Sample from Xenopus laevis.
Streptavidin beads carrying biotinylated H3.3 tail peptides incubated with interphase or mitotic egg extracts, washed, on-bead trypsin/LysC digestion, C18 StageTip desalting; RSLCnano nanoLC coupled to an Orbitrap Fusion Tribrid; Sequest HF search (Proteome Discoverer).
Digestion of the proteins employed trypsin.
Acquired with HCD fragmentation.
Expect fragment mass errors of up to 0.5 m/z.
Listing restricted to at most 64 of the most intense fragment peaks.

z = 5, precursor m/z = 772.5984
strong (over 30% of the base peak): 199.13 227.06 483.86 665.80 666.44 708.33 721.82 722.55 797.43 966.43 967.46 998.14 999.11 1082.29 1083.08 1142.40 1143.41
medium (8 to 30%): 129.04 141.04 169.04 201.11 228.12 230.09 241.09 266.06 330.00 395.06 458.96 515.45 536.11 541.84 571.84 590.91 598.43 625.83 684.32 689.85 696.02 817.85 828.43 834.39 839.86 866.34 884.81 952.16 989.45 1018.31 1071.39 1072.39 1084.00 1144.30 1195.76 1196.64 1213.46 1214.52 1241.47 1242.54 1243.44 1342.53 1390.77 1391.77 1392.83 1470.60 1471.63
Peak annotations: 966.43 y8 | 483.86 y8²⁺ | 1390.77 y12 | 696.02 y12²⁺ | 828.43 y14²⁺ +HK | 998.14 y17²⁺ +PEI | 665.80 y17³⁺ | 1082.29 y19²⁺ +PA | 721.82 y19³⁺ | 797.43 y21³⁺ +PE | 330.00 b3 +(ac)-SEA | 458.96 b4 +E | 1071.39 b9 | 536.11 b9²⁺ | 1142.40 b10 +A | 571.84 b10²⁺ | 1241.47 b11 +V | 1342.53 b12 +T | 1470.60 b13 +Q | 129.04 y1-H2O | 241.09 b2-H2O | 1213.46 a11 | 839.86 y22³⁺ or b15-H2O²⁺ | 967.46 y8 isotope | 1242.54 b11 isotope | 1391.77 y12 isotope | 1471.63 b13 isotope
Proposed peptides:
#1 (ac)-SEAEPRETEAVTQPEPAPEIHKPDIVPPRNQINK	90%
Calculated mass: 3857.9548 Da
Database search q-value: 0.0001
Protein match: Y-box-binding protein 2-B (ybx2-b, P45441)
Neutral mass: 3857.956 Da
Order not shown by the fragments: S1-A3, P5-E9, P14-E15, P16-A17, P18-I20, H21-K22, P23-V26, P27-K34